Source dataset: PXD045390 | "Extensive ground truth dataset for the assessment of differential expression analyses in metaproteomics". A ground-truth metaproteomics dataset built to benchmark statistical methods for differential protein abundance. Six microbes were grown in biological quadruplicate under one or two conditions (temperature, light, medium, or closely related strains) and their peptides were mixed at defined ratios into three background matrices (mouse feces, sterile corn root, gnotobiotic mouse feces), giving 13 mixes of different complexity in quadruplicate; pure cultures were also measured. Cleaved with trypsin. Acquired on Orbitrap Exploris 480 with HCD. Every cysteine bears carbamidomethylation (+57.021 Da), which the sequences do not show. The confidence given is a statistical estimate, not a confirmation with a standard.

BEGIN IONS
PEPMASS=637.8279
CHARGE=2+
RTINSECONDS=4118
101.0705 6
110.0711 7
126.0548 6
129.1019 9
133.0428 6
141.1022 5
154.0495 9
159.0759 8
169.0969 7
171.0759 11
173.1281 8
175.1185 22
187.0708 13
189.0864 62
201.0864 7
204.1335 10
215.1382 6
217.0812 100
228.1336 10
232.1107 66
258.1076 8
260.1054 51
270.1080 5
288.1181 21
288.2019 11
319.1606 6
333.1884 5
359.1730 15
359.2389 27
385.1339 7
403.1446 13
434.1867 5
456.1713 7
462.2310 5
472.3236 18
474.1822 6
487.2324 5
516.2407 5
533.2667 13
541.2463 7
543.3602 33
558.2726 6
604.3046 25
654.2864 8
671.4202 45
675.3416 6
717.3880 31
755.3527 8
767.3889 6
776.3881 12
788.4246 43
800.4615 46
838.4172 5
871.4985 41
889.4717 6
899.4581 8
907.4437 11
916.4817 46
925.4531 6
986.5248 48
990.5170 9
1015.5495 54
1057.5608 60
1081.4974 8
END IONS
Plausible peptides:
1) SEADAEQALALR as its M+1 isotope [likely, 75%]
2) CVVQALAAETGR [unlikely, 15%]
Another sequence also explains some of the peaks.
Neutral mass: 1273.641 Da (M+1 peak)
Annotated peaks under the best match: 217.0812 [b_2], 189.0864 [a_2], 1057.5608 [y_10], 986.5248 [y_9], 800.4615 [y_7], 671.4202 [y_6], 871.4985 [y_8], 543.3602 [y_5], 359.2389 [y_3], 175.1185 [y_1], 288.1181 [b_3], 472.3236 [y_4], 187.0708 [internal AD], 403.1446 [b_4], 288.2019 [y_2], 159.0759 [internal AD-CO], 258.1076 [internal EQ], 201.0864 [internal EA], 385.1339 [b_4-H2O], 456.1713 [b_5-H2O], 474.1822 [b_5], 101.0705 [Imm-Q], 270.1080 [b_3-H2O]